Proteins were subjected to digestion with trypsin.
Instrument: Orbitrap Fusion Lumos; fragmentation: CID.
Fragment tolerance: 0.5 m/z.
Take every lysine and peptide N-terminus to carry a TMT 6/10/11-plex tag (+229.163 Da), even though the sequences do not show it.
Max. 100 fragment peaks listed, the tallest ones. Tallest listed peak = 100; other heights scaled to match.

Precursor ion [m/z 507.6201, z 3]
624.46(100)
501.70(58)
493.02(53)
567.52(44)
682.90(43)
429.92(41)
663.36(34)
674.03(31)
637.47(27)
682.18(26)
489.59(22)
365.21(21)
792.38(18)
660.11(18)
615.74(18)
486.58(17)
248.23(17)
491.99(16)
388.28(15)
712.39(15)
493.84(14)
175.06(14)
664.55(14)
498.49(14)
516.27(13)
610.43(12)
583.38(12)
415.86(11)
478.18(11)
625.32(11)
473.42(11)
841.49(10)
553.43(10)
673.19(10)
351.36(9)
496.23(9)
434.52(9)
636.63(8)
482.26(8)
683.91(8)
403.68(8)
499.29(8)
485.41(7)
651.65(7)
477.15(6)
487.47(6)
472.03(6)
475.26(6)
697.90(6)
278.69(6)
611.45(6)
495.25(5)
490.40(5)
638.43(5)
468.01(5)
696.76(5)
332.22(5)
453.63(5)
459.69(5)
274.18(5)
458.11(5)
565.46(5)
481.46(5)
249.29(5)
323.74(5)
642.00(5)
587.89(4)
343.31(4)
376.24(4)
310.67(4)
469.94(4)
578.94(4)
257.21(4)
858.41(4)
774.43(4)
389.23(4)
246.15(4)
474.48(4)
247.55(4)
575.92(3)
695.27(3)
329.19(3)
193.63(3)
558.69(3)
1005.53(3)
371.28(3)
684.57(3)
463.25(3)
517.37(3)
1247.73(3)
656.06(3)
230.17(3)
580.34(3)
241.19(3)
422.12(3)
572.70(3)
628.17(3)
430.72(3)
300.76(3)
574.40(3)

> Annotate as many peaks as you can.
175.06 y1 | 193.63 b1 2+ | 274.18 y2 | 332.22 y5 2+ | 365.21 b4 2+ | 388.28 y3 | 389.23 y3 M+1 | 429.92 b5 2+ | 482.26 b2-NH3 | 501.70 precursor-H2O 3+ | 516.27 y4 | 517.37 y4 M+1 | 567.52 b7 2+ | 583.38 b3-NH3 | 624.46 b8 2+ | 663.36 y5 | 664.55 y5 M+1 | 674.03 b9 2+ | 712.39 b4-NH3 | 792.38 y6 | 841.49 b5-NH3 | 858.41 b5 | 1005.53 b6 | 1247.73 b8

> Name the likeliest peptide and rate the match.
1. RLTEEFQNVR (99%)